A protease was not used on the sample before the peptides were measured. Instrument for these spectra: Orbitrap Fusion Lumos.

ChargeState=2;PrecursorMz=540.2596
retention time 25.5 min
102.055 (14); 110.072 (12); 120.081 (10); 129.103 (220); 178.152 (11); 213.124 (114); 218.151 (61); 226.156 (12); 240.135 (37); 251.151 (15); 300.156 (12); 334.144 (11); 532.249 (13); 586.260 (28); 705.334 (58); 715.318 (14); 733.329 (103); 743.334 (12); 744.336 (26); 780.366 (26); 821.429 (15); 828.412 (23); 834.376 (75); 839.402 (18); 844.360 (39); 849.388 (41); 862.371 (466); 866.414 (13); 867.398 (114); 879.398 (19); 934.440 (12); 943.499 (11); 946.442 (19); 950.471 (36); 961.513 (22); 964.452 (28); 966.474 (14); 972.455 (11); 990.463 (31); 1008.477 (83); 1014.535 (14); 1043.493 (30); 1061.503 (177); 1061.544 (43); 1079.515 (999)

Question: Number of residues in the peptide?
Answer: 9 residues in total.

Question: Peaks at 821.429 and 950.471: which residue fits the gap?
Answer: The difference is 129.042, which corresponds to glutamate (E), residue mass 129.043.

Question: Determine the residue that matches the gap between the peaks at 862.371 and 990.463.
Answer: The peaks are 128.092 apart, matching lysine (K) with residue mass 128.095.

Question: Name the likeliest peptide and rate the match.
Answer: EERGNFEKA 99%

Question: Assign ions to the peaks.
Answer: 218.151 (y2), 821.429 (y7), 950.471 (y8), 586.260 (b5), 733.329 (b6), 862.371 (b7), 990.463 (b8), 715.318 (b6-H2O), 844.360 (b7-H2O), 972.455 (b8-H2O), 102.055 (a1), 705.334 (a6), 834.376 (a7), 1079.515 (p), 120.081 (immonium F)

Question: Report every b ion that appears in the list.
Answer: b5, b6, b7 and b8.